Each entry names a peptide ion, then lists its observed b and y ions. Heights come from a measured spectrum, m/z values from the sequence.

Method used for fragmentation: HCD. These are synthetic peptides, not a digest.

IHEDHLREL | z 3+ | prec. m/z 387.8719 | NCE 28
• [132.102,26] "y1"
• [251.150,101] "b2"
• [316.643,17] "b5 2+"
• [334.198,101] "y5 2+"
• [380.193,15] "b3"
• [391.711,25] "y6 2+"
• [417.246,151] "y3"
• [456.233,100] "y7 2+"
• [495.220,25] "b4"
• [515.757,102] "b8 2+"
• [524.762,999] "y8 2+"
• [530.330,265] "y4"
• [632.279,32] "b5"
• [667.389,162] "y5"
• [782.416,195] "y6"
• [911.458,182] "y7"

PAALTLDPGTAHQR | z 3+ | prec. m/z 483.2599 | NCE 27
• [169.097,177] "b2"
• [175.119,26] "y1"
• [220.622,25] "y3 2+"
• [240.134,205] "b3"
• [256.140,25] "y4 2+"
• [303.178,39] "y2"
• [306.664,27] "y5 2+"
• [335.175,16] "y6 2+"
• [353.218,88] "b4"
• [383.701,999] "y7 2+"
• [440.236,77] "y3"
• [441.215,93] "y8 2+"
• [454.266,77] "b5"
• [497.757,40] "y9 2+"
• [511.274,66] "y4"
• [548.281,121] "y10 2+"
• [567.350,29] "b6"
• [573.301,10] "b12 2+"
• [604.823,61] "y11 2+"
• [612.321,66] "y5"
• [640.341,117] "y12 2+"
• [669.343,97] "y6"
• [675.860,47] "y13 2+"
• [682.377,181] "b7"
• [766.395,324] "y7"
• [836.451,10] "b9"
• [881.422,73] "y8"
• [994.506,22] "y9"
• [1095.554,22] "y10"

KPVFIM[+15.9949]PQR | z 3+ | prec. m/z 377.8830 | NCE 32
• [175.119,390] "y1"
• [200.619,57] "y3 2+"
• [226.155,71] "b2"
• [236.650,2] "b4 2+"
• [274.136,6] "y4 2+"
• [303.178,83] "y2"
• [325.223,128] "b3"
• [366.709,3] "b6 2+"
• [400.230,999] "y3"
• [453.747,3] "y7 2+"
• [472.292,397] "b4"
• [547.266,52] "y4"
• [585.376,405] "b5"
• [660.350,7] "y5"
• [807.418,4] "y6"

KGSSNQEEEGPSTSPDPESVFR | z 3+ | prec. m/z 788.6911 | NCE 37
• [175.119,142] "y1"
• [367.695,102] "y6 2+"
• [474.231,42] "b5"
• [508.288,136] "y4"
• [602.289,52] "b6"
• [637.330,68] "y5"
• [731.332,39] "b7"
• [734.383,999] "y6"
• [849.410,56] "y7"
• [860.374,91] "b8"
• [946.463,260] "y8"
• [989.417,69] "b9"
• [1033.495,92] "y9"
• [1046.438,139] "b10"
• [1046.459,139] "y19 2+"
• [1134.543,40] "y10"

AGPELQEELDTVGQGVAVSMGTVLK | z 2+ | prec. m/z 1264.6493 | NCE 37
• [147.113,206] "y1"
• [226.119,273] "b3"
• [260.197,319] "y2"
• [355.161,517] "b4"
• [359.265,143] "y3"
• [460.313,140] "y4"
• [468.245,609] "b5"
• [517.334,491] "y5"
• [595.334,89] "y12 2+"
• [596.304,206] "b6"
• [648.375,344] "y6"
• [725.346,187] "b7"
• [735.407,999] "y7"
• [834.475,301] "y8"
• [854.389,175] "b8"
• [905.512,479] "y9"
• [967.473,91] "b9"
• [1004.581,130] "y10"
• [1061.602,350] "y11"
• [1082.500,87] "b10"
• [1246.682,533] "y13"
• [1345.751,152] "y14"
• [1446.798,150] "y15"
• [1561.825,111] "y16"
• [1674.909,70] "y17"